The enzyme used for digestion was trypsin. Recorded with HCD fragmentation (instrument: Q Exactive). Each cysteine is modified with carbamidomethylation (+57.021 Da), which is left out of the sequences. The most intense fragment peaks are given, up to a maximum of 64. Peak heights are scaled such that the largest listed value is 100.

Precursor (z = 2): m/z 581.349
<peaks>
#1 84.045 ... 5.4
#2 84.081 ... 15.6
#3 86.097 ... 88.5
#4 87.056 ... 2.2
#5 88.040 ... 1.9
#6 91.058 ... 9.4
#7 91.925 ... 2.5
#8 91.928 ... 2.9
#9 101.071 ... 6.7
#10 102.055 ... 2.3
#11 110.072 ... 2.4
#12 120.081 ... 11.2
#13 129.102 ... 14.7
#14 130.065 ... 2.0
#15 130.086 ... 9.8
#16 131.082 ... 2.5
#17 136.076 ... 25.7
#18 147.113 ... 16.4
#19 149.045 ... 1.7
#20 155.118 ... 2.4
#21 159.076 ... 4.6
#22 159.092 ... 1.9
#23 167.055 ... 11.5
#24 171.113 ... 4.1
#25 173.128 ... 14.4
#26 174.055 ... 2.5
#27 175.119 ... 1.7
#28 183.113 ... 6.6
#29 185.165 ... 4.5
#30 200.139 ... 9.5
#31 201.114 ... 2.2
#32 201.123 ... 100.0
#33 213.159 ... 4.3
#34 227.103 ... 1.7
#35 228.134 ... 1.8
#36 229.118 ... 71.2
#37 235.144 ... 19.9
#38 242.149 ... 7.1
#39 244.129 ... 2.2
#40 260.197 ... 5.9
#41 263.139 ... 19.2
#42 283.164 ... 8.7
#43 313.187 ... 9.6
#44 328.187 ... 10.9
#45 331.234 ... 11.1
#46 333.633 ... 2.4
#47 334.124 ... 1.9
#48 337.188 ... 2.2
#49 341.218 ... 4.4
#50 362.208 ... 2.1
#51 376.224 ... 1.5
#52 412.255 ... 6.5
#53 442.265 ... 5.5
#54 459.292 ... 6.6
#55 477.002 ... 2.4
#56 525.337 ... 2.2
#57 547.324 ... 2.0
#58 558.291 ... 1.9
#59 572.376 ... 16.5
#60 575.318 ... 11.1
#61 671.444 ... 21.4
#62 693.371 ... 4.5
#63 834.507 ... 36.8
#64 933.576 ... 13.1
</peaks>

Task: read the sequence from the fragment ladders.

The uncharged mass of the precursor at m/z 581.349 (2+) is 1160.683 Da.

y series, read from the C-terminus, beginning at water plus a proton (19.018):
y1 147.113: +128.095 = K
y2 260.197: +113.084 = L/I
y3 331.234: +71.037 = A
y4 459.292: +128.058 = Q
y5 572.376: +113.084 = L/I
y6 671.444: +99.068 = V
y7 834.507: +163.063 = Y
y8 933.576: +99.069 = V
From the last y ion to the intact peptide (MH+): 228.11 = a gap that may be D + L/I, or E + V (this step gives no order)

b ladder from the N-terminus, baseline proton = 1.007:
b2 229.118: +228.111 = a gap that may be D + L/I, or E + V, or M + P (this step gives no order)
b3 328.187: +99.069 = V

Reading, N- to C-terminus: [228.111 Da]VYVLQALK (unresolved stretches are given as masses). Mass does not tell L from I, so L stands for either.

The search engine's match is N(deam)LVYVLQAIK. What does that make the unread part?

228.111: N(deam)L, 228.111 by calculation
Calculated mass 1160.681 Da; observed 1160.683 Da.

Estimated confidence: 0.98
Fragment ions: 201.123 a(2), 86.097 Imm-L/I, 229.118 b(2), 834.507 y(7), 136.076 Imm-Y, 671.444 y(6), 235.144 VY-CO internal, 263.139 VY internal, 572.376 y(5), 147.113 y(1), 84.081 Imm-K-NH3, 129.102 y(1)-H2O, 933.576 y(8), 331.234 y(3), 328.187 b(3), 130.086 y(1)-NH3, 313.187 LQA internal, 242.149 LQ internal, 101.071 Imm-Q, 459.292 y(4), 412.255 VLQA internal, 260.197 y(2), 442.265 y(4)-NH3, 84.045 Imm-Q-NH3, 185.165 LV-CO internal, 341.218 VLQ internal, 213.159 LV internal, 362.208 VYV internal, 88.040 a(1), 376.224 LVY internal